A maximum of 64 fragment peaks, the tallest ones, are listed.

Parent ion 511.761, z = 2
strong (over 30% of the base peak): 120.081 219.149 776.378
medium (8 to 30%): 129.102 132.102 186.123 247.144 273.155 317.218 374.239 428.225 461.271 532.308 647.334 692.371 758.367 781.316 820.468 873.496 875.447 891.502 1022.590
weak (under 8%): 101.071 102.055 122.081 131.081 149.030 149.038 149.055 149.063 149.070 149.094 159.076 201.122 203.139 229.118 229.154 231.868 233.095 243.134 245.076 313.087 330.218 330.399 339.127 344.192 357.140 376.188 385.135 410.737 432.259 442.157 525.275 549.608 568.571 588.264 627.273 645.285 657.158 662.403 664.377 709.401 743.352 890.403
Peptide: FVEDASGKGL
Chance of being right: 0.99
Modified residues: none
Molecular formula: C45H71N11O16
Calculated monoisotopic mass: 1021.5080 Da
Share of listed intensity explained: 63%
Backbone bonds with an ion: 8 of 9
Organism: Homo sapiens
Neutral mass: 1021.507 Da
Fragment assignments: 132.10: y1 | 317.22: y3 | 374.24: y4 | 461.27: y5 | 532.31: y6 | 647.33: y7 | 776.38: y8 | 875.45: y9 | 247.14: b2 | 376.19: b3 | 758.37: y8-18 | 219.15: a2 | 131.08: int. AS-28 | 159.08: int. AS | 186.12: int. GK | 201.12: int. VE-28 | 229.12: int. VE | 245.08: int. ED | 273.16: int. SGK | 344.19: int. ASGK | 102.06: immonium E | 120.08: immonium F

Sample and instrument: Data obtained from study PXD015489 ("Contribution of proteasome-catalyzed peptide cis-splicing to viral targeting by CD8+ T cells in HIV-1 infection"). Sample organism: Homo sapiens. Conditions of this sample: strain: CD4.221 HLA-C*03:03 transfectant; material: B cell line cells; treatment: HIV-1 NL4-3 infection; extract: HLA class I-bound peptides (W6/32 immunoprecipitation). Which protease was used? None; the peptides were measured undigested. Measured on Orbitrap Fusion Lumos.